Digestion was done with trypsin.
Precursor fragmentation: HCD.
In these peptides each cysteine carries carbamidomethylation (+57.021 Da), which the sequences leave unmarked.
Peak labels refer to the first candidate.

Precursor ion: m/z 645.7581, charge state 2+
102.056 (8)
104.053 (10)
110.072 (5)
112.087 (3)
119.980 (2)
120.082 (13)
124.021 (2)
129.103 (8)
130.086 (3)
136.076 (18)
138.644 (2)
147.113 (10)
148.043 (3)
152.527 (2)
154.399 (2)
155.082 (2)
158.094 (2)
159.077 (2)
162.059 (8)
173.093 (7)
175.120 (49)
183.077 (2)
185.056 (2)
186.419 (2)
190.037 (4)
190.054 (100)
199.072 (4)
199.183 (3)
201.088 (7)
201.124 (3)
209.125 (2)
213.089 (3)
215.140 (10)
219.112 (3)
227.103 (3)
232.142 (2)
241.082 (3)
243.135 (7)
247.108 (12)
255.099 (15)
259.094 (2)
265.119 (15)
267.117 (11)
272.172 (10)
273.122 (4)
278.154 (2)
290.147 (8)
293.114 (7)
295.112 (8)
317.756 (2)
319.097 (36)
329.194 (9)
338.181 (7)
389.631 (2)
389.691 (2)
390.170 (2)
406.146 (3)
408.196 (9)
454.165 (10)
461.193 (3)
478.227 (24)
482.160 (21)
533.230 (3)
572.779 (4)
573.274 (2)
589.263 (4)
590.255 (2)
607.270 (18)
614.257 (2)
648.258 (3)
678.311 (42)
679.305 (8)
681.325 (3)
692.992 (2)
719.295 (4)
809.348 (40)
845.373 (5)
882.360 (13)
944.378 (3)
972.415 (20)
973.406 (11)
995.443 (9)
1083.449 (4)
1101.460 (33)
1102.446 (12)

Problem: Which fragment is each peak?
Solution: 175.120: y1+ +R, 290.147: y2+ +D, 478.227: y4+ +ST, 607.270: y5+ +E, 678.311: y6+ +A, 809.348: y7+ +M, 972.415: y8+ +Y, 1101.460: y9+ +E, 190.054: b1+ +[+42.0106]-M[+15.9949], 319.097: b2+ +E, 482.160: b3+ +Y, 158.094: y1-NH3+, 273.122: y2-NH3+, 589.263: y5-H2O+, 1083.449: y9-H2O+, 255.099: b2-CH4SO+, 162.059: a1+, 454.165: a3+, 173.093: int AE-CO, 183.077: int AE-H2O, 201.088: int AE, 265.119: int EY-CO, 293.114: int EY, 102.056: imm E, 104.053: imm M, 112.087: imm R-NH3, 136.076: imm Y

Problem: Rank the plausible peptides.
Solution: [+42.0106]-M[+15.9949]EYMAESTDR [almost certain, 99%]
Likely interfering peptide: M[+15.9949]FLYADNEDR, charge 2, m/z 645.28; its peaks: 295.112: b2+, 408.196: b3+, 533.230: y4+, 648.258: y5+, 719.295: y6+, 882.360: y7+, 995.443: y8+